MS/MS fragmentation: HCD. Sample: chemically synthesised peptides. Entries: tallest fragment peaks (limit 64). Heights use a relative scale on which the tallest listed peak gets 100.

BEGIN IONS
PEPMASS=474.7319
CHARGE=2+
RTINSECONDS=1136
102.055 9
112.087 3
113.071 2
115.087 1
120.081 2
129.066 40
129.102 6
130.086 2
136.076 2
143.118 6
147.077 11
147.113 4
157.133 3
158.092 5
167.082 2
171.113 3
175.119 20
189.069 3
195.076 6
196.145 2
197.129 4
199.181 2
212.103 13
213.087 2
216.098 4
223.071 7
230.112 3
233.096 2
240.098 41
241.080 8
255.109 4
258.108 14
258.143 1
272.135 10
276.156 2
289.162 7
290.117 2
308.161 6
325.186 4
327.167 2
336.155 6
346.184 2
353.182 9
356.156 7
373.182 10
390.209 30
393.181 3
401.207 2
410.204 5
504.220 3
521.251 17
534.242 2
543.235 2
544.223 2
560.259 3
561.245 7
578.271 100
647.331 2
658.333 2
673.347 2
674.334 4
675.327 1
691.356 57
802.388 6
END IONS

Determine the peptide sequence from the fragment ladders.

Precursor m/z 474.7319, charge 2+, neutral mass 947.449 Da.

In the y series, reading runs from the C-terminus and begins at water plus a proton (19.018):
y1 175.119: +156.101 = R
y2 289.162: +114.043 = N
y3 390.209: +101.047 = T
y4 521.251: +131.042 = M
y5 578.271: +57.020 = G
y6 691.356: +113.085 = L/I
Between the last y ion and the whole peptide (MH+): 257.10 = a gap consistent with A + W, or C(+57.02) + P, or E + Q

Sequence with mass gaps: [257.10]LGMTNR. L is written for L/I.

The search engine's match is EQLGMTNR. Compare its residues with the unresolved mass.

- EQ: calculated 257.101, observed 257.10
Whole peptide: calculated 947.449 Da, measured 947.449.

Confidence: firm
Fragment assignments: 102.055 is a1, 112.087 is immonium R-NH3, 143.118 is internal LG-CO, 158.092 is y1-NH3, 171.113 is internal LG, 175.119 is y1, 189.069 is internal GM, 216.098 is internal TN, 230.112 is a2, 233.096 is internal MT, 240.098 is b2-H2O, 241.080 is b2-NH3, 258.108 is b2, 272.135 is y2-NH3, 289.162 is y2, 290.117 is internal GMT, 346.184 is y6^2+, 353.182 is b3-H2O, 373.182 is y3-NH3, 390.209 is y3, 401.207 is y7-H2O^2+, 504.220 is y4-NH3, 521.251 is y4, 560.259 is y5-H2O, 561.245 is y5-NH3, 578.271 is y5, 673.347 is y6-H2O, 674.334 is y6-NH3, 691.356 is y6, 802.388 is y7-NH3